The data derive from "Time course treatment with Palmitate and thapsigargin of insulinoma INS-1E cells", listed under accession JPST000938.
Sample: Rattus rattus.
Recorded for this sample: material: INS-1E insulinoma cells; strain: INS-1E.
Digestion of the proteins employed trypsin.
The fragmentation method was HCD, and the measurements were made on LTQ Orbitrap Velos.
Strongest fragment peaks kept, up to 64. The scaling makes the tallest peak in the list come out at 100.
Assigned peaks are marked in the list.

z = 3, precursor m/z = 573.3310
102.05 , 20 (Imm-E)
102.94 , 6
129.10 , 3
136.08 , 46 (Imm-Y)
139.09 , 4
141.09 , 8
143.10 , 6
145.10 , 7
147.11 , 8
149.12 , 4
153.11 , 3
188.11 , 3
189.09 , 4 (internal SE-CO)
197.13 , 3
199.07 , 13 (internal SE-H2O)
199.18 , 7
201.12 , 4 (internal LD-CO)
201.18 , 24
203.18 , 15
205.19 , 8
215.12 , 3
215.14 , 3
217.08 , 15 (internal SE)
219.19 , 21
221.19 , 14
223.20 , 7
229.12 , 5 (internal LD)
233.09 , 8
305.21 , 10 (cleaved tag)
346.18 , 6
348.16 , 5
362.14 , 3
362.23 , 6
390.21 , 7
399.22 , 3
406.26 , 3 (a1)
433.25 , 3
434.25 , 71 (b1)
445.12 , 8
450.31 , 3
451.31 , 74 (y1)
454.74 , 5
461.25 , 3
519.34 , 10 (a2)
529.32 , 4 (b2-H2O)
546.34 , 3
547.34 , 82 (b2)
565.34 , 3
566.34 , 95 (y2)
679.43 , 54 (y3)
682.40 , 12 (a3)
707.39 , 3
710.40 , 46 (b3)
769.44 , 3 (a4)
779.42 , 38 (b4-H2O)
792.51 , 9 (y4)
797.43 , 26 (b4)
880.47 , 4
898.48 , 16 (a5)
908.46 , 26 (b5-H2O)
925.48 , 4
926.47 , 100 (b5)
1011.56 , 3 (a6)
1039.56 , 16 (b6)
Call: (itraq8)-ELYSEILDK(itraq8)
Match confidence: 99%
PTMs: an iTRAQ 8-plex tag on the N-terminus and an iTRAQ 8-plex tag on K9 | Elemental formula: C64[13C]14H128N16[15N]2O24 | Error: -2.8 ppm | Intensity explained: 78% | Bond coverage: 8 of 8 | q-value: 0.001 | Source protein: Large ribosomal subunit protein bL28m (Mrpl28, A0A8I6AFT9) | Neutral mass: 1716.971 Da | Residues the ladder does not order: none